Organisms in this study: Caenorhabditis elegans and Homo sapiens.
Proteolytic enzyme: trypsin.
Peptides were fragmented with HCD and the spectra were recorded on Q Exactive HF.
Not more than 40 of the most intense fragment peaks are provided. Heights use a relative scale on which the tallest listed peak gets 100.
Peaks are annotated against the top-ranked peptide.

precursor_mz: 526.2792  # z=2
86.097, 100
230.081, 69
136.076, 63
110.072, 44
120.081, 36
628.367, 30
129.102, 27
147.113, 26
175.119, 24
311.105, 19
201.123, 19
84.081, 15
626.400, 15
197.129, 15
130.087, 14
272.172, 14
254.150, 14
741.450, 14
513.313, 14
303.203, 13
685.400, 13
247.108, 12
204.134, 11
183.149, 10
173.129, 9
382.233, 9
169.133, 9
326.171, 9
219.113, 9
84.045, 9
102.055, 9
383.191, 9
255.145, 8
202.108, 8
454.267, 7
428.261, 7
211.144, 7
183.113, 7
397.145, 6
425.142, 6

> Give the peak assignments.
ion	m/z
y1 +K	147.113
y3 +GV	303.203
y6 +PLD	628.367
y7 +L	741.450
b2 +YM[Oxidation]	311.105
y1-H2O	129.102
y1-NH3	130.087
b2-CH4SO	247.108
int. PLD	326.171
int. PLDG	383.191
Imm-K-NH3	84.081
Imm-L/I	86.097
Imm-Y	136.076

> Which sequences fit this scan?
* YM[Oxidation]LPLDGVK (99%)

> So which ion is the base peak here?
Ion Imm-L/I is the peak at m/z 86.097: the immonium ion of leucine or isoleucine.